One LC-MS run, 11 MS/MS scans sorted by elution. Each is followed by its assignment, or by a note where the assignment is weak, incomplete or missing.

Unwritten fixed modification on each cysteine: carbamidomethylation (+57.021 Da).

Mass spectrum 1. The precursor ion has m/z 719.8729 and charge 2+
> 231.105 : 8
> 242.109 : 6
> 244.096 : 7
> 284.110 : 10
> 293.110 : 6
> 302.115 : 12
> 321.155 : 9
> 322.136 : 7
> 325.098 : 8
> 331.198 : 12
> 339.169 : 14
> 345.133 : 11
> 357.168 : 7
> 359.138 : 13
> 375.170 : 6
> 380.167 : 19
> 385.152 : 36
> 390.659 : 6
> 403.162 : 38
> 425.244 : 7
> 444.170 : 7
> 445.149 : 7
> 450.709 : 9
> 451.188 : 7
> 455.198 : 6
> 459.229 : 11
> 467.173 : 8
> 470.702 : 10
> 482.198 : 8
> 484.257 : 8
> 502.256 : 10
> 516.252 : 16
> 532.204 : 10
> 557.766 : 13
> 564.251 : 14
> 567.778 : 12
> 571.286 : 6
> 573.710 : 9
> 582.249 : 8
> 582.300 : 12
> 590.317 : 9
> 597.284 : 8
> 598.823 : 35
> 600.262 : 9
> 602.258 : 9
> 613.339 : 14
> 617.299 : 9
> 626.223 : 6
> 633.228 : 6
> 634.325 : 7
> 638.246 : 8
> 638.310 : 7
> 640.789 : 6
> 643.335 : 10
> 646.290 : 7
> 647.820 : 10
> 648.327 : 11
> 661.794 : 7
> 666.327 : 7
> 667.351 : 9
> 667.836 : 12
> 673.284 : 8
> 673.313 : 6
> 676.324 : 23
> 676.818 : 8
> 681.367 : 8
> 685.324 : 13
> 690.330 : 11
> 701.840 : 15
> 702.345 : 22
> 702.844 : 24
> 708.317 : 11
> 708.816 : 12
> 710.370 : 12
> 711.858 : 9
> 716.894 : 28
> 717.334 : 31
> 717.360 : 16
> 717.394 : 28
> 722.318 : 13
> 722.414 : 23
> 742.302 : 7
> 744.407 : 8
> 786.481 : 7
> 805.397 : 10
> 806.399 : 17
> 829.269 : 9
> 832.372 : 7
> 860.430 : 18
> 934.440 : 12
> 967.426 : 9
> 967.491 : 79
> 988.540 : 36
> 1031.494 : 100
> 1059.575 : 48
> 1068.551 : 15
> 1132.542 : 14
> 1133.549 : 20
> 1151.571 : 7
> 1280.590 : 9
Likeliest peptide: NQHASDSAALVAVR (prob. 90%)
Chemical formula: C59H99N21O21 | Monoisotopic mass: 1437.7324 Da | Cleavages seen: 4 of 13
Marked peaks:
1059.575: y11
988.540: y10
598.823: y12^2+
380.167: b3
786.481: y8

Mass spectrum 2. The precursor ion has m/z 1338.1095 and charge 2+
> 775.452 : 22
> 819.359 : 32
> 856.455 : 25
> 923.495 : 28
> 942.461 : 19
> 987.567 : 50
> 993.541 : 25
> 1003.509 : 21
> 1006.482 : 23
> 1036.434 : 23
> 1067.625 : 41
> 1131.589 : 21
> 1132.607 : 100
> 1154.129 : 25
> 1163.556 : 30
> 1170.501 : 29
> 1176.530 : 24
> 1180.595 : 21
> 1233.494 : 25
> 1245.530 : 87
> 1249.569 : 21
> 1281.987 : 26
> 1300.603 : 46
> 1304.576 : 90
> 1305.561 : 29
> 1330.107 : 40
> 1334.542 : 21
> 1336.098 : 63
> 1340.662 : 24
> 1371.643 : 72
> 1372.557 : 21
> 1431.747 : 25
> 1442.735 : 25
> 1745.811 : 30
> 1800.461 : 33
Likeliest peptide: SALNIQNSNAESAAPTATDGNEESQR (prob. 60%)
Marked peaks:
1304.576: y12
1371.643: b14
1300.603: b13
819.359: y7
942.461: b9

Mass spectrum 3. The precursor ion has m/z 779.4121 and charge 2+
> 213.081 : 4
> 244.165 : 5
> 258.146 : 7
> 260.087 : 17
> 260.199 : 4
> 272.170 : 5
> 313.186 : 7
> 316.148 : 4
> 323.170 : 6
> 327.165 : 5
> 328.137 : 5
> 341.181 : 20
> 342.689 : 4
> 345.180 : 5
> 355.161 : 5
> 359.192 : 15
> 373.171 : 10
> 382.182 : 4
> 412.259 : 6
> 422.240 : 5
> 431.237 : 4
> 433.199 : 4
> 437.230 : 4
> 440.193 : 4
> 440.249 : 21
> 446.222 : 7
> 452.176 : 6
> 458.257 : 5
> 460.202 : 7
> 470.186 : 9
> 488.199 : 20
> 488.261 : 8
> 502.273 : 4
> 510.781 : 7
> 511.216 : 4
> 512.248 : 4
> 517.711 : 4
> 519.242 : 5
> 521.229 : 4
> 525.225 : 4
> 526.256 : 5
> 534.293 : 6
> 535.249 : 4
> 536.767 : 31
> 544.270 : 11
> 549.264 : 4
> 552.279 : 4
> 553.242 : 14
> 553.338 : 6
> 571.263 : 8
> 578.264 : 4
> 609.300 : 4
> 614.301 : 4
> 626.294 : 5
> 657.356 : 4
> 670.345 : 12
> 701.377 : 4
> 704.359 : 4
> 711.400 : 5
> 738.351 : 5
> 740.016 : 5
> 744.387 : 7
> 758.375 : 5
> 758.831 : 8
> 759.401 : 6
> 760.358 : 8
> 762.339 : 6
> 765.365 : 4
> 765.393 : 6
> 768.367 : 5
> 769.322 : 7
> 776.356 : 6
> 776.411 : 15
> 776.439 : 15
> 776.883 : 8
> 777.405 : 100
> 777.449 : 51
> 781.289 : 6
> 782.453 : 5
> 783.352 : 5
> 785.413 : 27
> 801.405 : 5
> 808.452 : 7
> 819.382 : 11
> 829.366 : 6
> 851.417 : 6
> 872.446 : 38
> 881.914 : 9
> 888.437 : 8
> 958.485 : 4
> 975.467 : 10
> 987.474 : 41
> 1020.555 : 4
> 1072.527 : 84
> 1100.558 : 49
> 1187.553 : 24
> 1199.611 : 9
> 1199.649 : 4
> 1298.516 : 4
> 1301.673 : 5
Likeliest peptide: SVATVLDSPAQSTGPK (prob. 90%)
Chemical formula: C66H112N18O25 | Monoisotopic mass: 1556.8046 Da | Cleavages seen: 7 of 15
Marked peaks:
1100.558: y11
987.474: y10
872.446: y9
785.413: y8
440.249: b5-H2O
341.181: b4-H2O
359.192: b4
670.345: y7-H2O
1199.611: y12
258.146: b3
553.338: b6-H2O
458.257: b5
244.165: y2
316.148: internal-LDS

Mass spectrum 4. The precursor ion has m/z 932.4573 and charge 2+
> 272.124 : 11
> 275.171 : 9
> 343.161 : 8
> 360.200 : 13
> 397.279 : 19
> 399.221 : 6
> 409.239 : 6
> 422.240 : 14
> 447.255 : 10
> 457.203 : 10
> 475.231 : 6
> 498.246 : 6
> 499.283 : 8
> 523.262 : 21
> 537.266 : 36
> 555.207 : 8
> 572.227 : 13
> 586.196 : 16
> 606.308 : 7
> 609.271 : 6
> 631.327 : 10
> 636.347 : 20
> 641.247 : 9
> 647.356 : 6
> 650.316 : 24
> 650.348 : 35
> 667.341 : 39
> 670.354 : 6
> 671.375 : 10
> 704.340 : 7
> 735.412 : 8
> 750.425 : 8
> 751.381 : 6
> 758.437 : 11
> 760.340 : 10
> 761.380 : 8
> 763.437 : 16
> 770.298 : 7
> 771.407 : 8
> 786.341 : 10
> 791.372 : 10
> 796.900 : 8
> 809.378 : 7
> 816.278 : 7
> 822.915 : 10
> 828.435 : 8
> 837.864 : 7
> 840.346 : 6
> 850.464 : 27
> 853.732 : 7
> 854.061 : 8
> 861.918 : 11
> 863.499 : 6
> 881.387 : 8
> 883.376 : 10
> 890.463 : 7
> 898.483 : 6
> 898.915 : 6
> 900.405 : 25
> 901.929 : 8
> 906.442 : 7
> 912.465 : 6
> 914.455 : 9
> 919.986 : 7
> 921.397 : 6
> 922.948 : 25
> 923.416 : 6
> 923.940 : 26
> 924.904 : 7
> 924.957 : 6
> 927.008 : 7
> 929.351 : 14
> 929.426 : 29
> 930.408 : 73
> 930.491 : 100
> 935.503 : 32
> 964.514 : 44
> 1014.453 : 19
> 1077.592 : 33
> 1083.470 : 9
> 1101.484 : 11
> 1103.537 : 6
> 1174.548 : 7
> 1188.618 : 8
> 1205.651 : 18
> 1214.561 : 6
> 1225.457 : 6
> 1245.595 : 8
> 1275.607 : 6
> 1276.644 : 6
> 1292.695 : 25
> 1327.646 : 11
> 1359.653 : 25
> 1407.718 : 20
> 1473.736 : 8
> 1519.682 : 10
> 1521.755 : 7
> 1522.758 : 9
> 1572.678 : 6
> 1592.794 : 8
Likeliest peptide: AAEANDSQINSIIDFQK (prob. 99%)
Chemical formula: C79H126N22O30 | Monoisotopic mass: 1862.9010 Da | Cleavages seen: 13 of 16
Marked peaks:
964.514: y8
537.266: y4
650.348: y5
1077.592: y9
850.464: y7
923.940: precursor-NH3^2+
1292.695: y11
900.405: b9
1407.718: y12
1014.453: b10
1205.651: y10
763.437: y6
422.240: y3
572.227: b6
1327.646: b13
272.124: b3
1101.484: b11
883.376: b9-NH3
457.203: b5
641.247: b7-H2O
1083.470: b11-H2O
275.171: y2
1522.758: y13 isotope
343.161: b4
761.380: y13^2+
1592.794: y14
796.900: y14^2+
555.207: b6-NH3
1188.618: y10-NH3
1521.755: y13
770.298: b8-NH3
1214.561: b12

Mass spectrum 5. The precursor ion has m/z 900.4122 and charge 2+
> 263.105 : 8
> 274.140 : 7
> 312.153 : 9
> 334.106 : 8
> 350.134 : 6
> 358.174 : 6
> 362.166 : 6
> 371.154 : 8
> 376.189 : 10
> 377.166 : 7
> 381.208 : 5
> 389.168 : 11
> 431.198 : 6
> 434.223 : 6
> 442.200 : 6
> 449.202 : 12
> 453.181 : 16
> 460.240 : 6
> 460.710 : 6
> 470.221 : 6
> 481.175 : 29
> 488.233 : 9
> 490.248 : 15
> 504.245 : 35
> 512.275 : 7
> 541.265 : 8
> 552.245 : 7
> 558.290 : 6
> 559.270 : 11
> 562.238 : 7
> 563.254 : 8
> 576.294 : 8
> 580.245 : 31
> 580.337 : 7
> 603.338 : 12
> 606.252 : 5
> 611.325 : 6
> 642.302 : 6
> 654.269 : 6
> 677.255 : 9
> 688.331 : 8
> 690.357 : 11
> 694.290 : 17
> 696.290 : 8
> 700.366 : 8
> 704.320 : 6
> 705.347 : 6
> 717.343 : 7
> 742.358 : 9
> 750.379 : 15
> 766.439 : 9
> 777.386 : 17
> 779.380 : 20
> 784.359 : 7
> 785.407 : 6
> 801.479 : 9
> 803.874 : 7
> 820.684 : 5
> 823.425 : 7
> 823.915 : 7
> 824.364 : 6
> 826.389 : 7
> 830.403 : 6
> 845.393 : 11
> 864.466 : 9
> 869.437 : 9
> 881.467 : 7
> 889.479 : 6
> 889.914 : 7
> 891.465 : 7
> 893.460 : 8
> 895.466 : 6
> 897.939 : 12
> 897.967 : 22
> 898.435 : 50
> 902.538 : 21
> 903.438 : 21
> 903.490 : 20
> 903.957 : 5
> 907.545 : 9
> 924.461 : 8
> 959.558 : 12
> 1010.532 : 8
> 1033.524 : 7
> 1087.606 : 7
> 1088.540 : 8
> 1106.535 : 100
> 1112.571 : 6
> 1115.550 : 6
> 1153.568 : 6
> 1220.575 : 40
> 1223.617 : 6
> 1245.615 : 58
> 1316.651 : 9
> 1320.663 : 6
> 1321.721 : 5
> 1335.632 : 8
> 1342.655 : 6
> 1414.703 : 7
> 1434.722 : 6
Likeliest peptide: MSDFVNPDAGYLLDDK (prob. 99%)
Chemical formula: C79H118N18O28S | Monoisotopic mass: 1798.8084 Da | Cleavages seen: 8 of 15
Marked peaks:
1106.535: y10
1220.575: y11
580.245: b5
481.175: b4
694.290: b6
453.181: a4
490.248: y4
449.202: internal-SDFV
603.338: y5
677.255: b6-NH3
334.106: b3
1088.540: y10-H2O
562.238: b5-H2O
552.245: a5
826.389: y15-NH3^2+
377.166: y3
823.425: y7
350.134: internal-SDF

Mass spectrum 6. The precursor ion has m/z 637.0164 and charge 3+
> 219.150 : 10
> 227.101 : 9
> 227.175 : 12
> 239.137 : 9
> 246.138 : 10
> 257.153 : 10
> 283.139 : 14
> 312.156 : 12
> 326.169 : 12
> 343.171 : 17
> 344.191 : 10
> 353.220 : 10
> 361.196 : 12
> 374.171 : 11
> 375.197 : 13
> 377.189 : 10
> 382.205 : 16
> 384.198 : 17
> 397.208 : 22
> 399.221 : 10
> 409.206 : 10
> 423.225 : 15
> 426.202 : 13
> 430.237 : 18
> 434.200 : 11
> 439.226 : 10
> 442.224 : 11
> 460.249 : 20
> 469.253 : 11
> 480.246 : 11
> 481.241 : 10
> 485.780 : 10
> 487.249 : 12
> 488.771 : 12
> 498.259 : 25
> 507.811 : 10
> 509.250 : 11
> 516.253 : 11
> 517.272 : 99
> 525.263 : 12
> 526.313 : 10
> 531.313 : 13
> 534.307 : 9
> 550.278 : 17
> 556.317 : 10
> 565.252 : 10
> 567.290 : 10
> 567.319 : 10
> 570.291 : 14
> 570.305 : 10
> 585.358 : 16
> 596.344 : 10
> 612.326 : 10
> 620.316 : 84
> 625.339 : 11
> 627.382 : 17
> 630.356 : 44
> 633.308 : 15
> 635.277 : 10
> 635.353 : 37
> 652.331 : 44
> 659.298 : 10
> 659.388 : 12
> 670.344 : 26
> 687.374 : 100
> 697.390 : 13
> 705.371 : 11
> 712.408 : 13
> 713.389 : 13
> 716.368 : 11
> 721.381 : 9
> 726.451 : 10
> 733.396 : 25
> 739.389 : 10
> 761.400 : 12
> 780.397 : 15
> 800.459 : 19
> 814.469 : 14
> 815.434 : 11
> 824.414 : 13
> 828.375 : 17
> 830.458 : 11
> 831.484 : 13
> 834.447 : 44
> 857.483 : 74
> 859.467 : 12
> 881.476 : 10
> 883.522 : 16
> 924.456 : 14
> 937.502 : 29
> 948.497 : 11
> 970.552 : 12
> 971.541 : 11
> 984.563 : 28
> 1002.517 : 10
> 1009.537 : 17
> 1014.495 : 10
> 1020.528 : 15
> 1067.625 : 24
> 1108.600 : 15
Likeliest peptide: ATPEVATATPLGLGLGGLDR (prob. 99%)
Chemical formula: C83H141N23O28 | Monoisotopic mass: 1908.0316 Da | Cleavages seen: 10 of 19
Marked peaks:
687.374: y7
517.272: y5
857.483: y9
630.356: y6
652.331: b7-H2O
670.344: b7
498.259: b5
1067.625: y11
397.208: internal-PEVA
460.249: y4
800.459: y8
697.390: y15-H2O^2+
824.414: b9-H2O
970.552: y10
326.169: internal-PEV
480.246: b5-H2O
485.780: y10^2+
344.191: y7^2+
534.307: y11^2+

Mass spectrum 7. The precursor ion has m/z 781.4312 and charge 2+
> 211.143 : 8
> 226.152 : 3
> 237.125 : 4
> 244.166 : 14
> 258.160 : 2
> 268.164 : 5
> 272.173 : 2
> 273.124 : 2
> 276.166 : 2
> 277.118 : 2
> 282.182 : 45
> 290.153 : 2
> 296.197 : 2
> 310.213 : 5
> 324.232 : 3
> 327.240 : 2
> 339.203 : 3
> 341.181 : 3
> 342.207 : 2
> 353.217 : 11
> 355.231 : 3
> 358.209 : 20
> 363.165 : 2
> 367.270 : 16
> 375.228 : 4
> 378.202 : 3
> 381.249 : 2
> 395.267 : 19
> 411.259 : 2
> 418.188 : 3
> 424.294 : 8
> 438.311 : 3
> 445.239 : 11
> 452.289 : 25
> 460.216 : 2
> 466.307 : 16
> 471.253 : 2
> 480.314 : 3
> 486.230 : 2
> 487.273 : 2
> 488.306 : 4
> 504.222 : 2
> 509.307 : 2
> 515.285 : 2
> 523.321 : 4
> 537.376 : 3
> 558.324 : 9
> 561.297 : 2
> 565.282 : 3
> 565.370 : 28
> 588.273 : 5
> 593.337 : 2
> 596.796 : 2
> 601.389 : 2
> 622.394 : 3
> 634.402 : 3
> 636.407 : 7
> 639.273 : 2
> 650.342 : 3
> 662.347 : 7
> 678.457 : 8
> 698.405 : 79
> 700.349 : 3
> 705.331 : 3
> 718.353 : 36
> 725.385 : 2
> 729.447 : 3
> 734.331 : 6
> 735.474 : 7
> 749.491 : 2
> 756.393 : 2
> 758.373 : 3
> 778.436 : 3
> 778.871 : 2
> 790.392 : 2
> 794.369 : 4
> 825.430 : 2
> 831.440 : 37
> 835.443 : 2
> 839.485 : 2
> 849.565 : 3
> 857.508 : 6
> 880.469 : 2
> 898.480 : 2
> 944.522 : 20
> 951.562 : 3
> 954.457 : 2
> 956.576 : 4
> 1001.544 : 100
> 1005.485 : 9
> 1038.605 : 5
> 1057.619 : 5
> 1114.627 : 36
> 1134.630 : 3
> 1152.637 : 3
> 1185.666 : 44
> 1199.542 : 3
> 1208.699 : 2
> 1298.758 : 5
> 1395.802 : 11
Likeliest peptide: AAFSQTVQQLLDLK (prob. 90%)
Chemical formula: C70H116N18O22 | Monoisotopic mass: 1560.8512 Da | Cleavages seen: 9 of 13
Marked peaks:
1185.666: y10
857.508: y7
1057.619: y9
588.273: b6-H2O
488.306: y4
956.576: y8
375.228: y3
729.447: y6
593.337: y10^2+
839.485: y7-H2O
601.389: y5
290.153: b3

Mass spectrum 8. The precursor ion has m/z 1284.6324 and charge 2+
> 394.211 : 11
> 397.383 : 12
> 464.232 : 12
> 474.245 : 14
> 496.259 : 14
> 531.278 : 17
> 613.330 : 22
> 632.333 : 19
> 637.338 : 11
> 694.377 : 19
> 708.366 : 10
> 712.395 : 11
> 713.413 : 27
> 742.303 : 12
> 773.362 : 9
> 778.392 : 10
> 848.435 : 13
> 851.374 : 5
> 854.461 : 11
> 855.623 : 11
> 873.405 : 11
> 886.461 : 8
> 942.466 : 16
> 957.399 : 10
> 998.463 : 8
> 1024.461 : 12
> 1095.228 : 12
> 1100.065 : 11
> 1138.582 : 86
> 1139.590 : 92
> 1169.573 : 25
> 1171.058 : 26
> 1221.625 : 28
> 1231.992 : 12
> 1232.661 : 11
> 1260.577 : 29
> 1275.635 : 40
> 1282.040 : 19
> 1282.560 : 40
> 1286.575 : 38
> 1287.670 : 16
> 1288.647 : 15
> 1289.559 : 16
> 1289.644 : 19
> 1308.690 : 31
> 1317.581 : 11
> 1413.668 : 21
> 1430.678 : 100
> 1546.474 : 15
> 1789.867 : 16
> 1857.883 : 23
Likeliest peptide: NLNTAVVDCCIGIPVYFTDLQR (prob. 90%)
Chemical formula: C112H178N30O35S2 | Monoisotopic mass: 2567.2512 Da | Cleavages seen: 10 of 21
Marked peaks:
1430.678: b13
1139.590: y9 isotope
1138.582: y9
1275.635: precursor-H2O^2+
1308.690: y11
1260.577: b11
1171.058: y20^2+
613.330: b6
1413.668: b13-NH3
694.377: b7-H2O
632.333: y5
531.278: y4
1789.867: b16
942.466: y7
496.259: b5-H2O
1317.581: b12
712.395: b7

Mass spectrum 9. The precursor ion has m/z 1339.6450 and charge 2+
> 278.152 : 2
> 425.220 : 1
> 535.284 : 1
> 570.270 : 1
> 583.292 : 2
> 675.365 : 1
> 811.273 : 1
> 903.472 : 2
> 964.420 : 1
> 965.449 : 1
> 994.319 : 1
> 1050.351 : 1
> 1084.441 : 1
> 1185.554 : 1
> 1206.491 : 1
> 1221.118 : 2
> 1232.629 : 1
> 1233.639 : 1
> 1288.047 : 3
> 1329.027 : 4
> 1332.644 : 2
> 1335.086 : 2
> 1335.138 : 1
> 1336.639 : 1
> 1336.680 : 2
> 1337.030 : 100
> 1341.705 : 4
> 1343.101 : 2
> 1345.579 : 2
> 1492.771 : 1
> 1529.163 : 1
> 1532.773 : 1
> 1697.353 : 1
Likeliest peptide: FSTAFGQIQSYDTSIEDLQAEISK (prob. 60%)
Marked peaks:
903.472: y8
1233.639: y11 isotope
1232.629: y11
675.365: y6

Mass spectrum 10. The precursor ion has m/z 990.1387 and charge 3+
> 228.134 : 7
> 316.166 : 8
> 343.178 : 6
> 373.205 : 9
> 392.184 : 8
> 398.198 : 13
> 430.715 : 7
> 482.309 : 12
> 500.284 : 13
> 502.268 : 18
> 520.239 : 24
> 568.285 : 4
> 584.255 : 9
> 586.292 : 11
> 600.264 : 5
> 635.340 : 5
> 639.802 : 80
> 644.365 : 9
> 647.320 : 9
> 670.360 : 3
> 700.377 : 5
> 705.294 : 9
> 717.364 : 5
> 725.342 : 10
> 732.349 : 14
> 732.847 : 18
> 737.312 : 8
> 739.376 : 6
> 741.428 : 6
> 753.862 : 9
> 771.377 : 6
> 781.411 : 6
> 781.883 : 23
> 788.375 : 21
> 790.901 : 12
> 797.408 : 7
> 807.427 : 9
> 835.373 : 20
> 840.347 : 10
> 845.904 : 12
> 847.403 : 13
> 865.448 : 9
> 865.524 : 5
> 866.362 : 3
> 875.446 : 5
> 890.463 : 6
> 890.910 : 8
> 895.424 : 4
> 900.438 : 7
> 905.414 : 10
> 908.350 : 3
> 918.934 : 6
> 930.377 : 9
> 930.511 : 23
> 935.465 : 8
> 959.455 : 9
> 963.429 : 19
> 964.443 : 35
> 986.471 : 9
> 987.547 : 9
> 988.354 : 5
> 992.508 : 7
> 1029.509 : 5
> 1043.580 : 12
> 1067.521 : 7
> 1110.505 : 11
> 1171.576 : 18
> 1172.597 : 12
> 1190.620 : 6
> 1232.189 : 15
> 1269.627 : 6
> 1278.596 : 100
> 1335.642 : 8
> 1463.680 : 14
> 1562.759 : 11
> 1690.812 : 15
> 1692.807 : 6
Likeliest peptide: ITMEDFLHAIYEVQPAFGASTDDLER (prob. 90%)
Chemical formula: C132H198N32O44S | Monoisotopic mass: 2967.3960 Da | Cleavages seen: 8 of 25
Marked peaks:
1278.596: y12
639.802: y12^2+
520.239: internal-YEVQ
781.883: b13^2+
835.373: y7
963.429: y9
1171.576: b10
732.847: b12^2+ isotope
1690.812: b14
1463.680: b12
732.349: b12^2+
845.904: b14^2+
1110.505: y10
586.292: b10^2+
1562.759: b13
392.184: internal-YEV
890.910: y16-NH3^2+
316.166: internal-PAF
737.312: b6
1067.521: b19^2+

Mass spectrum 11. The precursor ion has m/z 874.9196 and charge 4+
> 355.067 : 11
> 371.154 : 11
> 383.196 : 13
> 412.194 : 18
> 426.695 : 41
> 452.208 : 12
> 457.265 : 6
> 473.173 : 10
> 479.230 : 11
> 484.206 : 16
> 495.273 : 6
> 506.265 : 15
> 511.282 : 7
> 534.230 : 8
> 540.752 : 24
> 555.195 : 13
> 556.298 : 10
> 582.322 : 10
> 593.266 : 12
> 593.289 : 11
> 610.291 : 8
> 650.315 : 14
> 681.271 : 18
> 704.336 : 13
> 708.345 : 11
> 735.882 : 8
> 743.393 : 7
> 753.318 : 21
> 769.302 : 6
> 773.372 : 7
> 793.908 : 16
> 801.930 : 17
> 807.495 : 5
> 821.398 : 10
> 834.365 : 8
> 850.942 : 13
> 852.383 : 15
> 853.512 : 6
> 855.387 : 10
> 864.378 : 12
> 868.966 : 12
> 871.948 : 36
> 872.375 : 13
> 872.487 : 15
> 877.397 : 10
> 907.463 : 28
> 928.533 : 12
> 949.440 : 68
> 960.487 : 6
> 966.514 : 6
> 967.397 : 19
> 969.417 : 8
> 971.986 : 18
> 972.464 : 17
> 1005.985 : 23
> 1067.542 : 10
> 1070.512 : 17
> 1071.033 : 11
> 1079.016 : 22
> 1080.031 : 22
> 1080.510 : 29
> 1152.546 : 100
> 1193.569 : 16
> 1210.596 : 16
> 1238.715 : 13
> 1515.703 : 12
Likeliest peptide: HNAETEAVDLLM(ox)DVEDLDLLLEHVDNTNFR (prob. 90%)
Chemical formula: C149H234N40O55S | Monoisotopic mass: 3495.6464 Da | Cleavages seen: 11 of 29
Marked peaks:
1152.546: y19^2+
949.440: b25^3+
426.695: b8^2+
1080.510: b10
907.463: y15^2+
540.752: b10^2+
1079.016: y18^2+
753.318: b7
967.397: b9
971.986: y16^2+
1070.512: b19^2+
484.206: b9^2+
1193.569: b11
852.383: b8
834.365: b8-H2O
735.882: y12^2+

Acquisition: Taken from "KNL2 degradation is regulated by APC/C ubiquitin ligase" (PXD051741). Sample from Arabidopsis thaliana. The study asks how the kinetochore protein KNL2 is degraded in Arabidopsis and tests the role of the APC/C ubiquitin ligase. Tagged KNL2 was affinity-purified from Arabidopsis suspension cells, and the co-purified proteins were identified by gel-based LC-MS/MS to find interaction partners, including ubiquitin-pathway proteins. Experimental condition: extract: IgG bead affinity purification, in-gel tryptic digest. The peptides come from proteins digested with trypsin. MS used: maXis.